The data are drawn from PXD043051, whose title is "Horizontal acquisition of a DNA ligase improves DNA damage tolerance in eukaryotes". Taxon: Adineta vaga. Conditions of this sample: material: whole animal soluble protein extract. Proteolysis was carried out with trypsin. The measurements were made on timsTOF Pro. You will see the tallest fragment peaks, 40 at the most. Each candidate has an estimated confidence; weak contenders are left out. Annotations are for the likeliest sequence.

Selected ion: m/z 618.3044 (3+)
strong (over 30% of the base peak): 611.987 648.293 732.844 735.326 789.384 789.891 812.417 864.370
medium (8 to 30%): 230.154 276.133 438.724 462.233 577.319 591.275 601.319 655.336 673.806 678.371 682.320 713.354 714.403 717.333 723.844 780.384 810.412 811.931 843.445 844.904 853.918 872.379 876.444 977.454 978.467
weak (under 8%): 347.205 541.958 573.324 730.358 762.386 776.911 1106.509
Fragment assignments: 347.205 is y3 +TAR, 462.233 is y4 +D, 591.275 is y5 +E, 648.293 is y6 +G, 735.326 is y7 +S, 864.370 is y8 +E, 977.454 is y9 +L, 1106.509 is y10 +E, 682.320 is y12^2+ +KE, 732.844 is y13^2+ +T, 789.384 is y14^2+ +I, 276.133 is b2 +FQ, 876.444 is b7, 438.724 is b7^2+, 673.806 is y12-NH3^2+, 723.844 is y13-H2O^2+, 780.384 is y14-H2O^2+, 844.904 is y15-NH3^2+, 789.891 is y14^2+ M+1
Possible peptides: {"FQITKEELESGEDTAR": "very strong"}
PTMs: none
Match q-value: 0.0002
Stretches of unproven order: F1-Q2, K5-E6, T14-R16